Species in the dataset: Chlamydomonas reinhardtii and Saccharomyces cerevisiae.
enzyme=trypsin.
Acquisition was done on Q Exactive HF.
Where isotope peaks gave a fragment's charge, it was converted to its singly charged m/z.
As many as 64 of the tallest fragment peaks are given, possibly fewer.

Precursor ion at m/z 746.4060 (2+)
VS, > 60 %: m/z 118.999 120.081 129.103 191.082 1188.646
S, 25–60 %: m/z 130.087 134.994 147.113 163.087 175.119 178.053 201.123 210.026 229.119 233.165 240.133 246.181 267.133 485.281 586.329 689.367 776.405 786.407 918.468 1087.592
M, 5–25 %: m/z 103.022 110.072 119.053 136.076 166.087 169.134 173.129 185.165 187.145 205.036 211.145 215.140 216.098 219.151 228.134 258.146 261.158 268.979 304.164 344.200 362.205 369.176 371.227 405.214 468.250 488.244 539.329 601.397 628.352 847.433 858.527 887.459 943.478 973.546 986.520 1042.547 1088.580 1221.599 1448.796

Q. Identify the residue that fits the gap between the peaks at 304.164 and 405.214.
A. The gap amounts to 101.050; the matching residue is threonine (T) at residue mass 101.048.

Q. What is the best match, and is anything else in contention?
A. [Carbamyl]-FLTNDEKLEIVK
Match confidence: 0.90
Next best: none in contention

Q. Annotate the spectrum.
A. 147.113: y1 +K, 246.181: y2 +V, 601.397: y5 +LEI, 858.527: y7 +EK, 973.546: y8 +D, 1087.592: y9 +N, 1188.646: y10 +T, 191.082: b1 +[Carbamyl]-F, 304.164: b2 +L, 405.214: b3 +T, 129.103: y1-H2O, 130.087: y1-NH3, 163.087: a1, 371.227: int. EKL, 120.081: imm F

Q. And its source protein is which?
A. Cysteine--tRNA ligase (YNL247W, P53852, Saccharomyces cerevisiae), residues 663 to 674.

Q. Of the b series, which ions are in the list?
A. b1, b2 and b3.